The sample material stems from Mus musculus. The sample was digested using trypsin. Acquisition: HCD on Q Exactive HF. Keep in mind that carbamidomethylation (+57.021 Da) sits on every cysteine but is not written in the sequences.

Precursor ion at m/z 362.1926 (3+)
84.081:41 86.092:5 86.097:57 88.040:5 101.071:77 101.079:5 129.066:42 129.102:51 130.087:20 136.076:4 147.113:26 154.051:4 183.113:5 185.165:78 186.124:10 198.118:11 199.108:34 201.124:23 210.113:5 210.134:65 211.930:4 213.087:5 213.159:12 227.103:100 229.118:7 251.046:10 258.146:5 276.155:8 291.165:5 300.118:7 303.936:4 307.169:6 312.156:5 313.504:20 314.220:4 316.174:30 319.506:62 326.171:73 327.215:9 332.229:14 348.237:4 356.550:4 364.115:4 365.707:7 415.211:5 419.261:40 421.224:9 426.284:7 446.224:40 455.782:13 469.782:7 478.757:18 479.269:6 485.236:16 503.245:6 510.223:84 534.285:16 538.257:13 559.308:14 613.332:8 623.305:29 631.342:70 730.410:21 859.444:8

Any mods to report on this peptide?
No, none to report.

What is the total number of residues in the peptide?
The peptide is 11 residues long.

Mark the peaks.
y1 at 147.11, y3 at 332.23, y4 at 419.26, y4^2 at 210.13, y5 at 534.29, y6 at 631.34, y6^2 at 316.17, y7 at 730.41, y7^2 at 365.71, y8 at 859.44, y9^2 at 478.76, y9^3 at 319.51, b2 at 129.07, y1-H2O at 129.10, y1-NH3 at 130.09, y3-H2O at 314.22, y6-H2O at 613.33, y6-H2O^2 at 307.17, y8-H2O^2 at 421.22, a2 at 101.07, internal PDS at 300.12, internal VPD at 312.16, internal PEV at 326.17, internal PDSGK at 485.24, Imm-K-NH3 at 84.08, Imm-D at 88.04

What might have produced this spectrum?
GAPEVPDSGKK
Confidence: very strong